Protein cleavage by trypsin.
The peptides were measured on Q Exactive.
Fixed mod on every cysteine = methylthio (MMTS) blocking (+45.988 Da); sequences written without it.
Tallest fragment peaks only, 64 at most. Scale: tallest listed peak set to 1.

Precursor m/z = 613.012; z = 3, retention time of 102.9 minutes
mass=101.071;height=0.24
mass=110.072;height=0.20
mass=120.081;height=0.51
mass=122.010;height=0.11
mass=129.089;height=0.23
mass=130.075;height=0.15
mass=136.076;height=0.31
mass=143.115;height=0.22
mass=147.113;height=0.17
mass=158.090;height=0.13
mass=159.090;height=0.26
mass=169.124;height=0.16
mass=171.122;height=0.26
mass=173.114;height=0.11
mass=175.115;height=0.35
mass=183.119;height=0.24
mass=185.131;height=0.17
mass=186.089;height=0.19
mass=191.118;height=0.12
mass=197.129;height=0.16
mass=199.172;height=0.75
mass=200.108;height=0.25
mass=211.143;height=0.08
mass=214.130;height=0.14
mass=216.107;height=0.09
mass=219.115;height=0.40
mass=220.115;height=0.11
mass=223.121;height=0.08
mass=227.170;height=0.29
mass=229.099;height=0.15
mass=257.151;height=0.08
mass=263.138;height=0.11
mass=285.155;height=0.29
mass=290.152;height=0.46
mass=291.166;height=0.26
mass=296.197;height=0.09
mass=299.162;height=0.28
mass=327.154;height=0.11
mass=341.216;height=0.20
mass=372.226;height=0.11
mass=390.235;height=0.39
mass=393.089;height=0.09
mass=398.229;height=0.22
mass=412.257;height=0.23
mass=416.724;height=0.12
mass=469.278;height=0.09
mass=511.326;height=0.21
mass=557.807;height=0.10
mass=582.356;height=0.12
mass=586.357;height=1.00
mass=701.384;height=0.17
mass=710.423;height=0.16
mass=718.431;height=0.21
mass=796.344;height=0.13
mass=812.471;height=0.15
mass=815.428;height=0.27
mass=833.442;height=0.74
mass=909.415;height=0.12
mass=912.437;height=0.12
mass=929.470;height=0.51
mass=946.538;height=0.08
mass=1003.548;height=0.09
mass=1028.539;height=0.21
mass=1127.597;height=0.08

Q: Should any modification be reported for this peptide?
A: No, there is none to report.

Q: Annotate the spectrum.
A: 147.113 [y1], 291.166 [y3], 390.235 [y4], 586.357 [y6], 701.384 [y7], 815.428 [y8], 929.470 [y9], 1028.539 [y10], 341.216 [b3], 412.257 [b4], 511.326 [b5], 582.356 [b6], 710.423 [b7], 372.226 [y4-H2O], 912.437 [y9-NH3], 285.155 [internal NAV], 296.197 [internal PVV], 101.071 [imm Q]

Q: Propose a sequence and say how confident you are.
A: LINAVAQVVNNDPVVGSK (near certain, 99%)

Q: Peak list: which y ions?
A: y1, y3, y4, y6, y7, y8, y9 and y10.